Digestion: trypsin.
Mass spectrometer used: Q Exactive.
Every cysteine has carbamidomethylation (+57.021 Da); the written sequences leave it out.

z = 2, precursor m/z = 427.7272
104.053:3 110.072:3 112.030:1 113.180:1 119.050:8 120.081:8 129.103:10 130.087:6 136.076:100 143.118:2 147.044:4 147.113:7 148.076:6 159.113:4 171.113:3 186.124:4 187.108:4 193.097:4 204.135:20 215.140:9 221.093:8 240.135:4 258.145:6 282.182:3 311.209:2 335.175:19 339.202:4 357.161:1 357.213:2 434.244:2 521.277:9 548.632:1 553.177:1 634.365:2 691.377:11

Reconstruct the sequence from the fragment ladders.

The precursor, m/z 427.7272 with charge state 2+, has neutral mass 853.440 Da.

y series, C-terminal residue first, counted from water plus a proton (19.018):
y1 147.113: +128.095 = K
y2 204.135: +57.022 = G
y3 335.175: +131.040 = M
y4 434.244: +99.069 = V
y5 521.277: +87.033 = S
y6 634.365: +113.088 = L/I
y7 691.377: +57.012 = G
What remains between the final y ion and the whole peptide (MH+)? 163.07 = Y

The peptide comes out as YGLSVMGK, calculated mass 853.437 Da. The steps do not tell L from I, so the letters chosen there are not shown by the ladders.

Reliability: 0.99
Assignments:
- imm Y, 136.076
- y2, 204.135
- y3, 335.175
- y7, 691.377
- y1-H2O, 129.103
- y5, 521.277
- b2, 221.093
- y1, 147.113
- y1-NH3, 130.087
- internal-GLS, 258.145
- internal-GLS-H2O, 240.135
- a2, 193.097
- y2-NH3, 187.108
- y2-H2O, 186.124
- internal-GL, 171.113
- imm M, 104.053
- internal-GLSV, 357.213
- internal-GL-CO, 143.118
- y6, 634.365
- y4, 434.244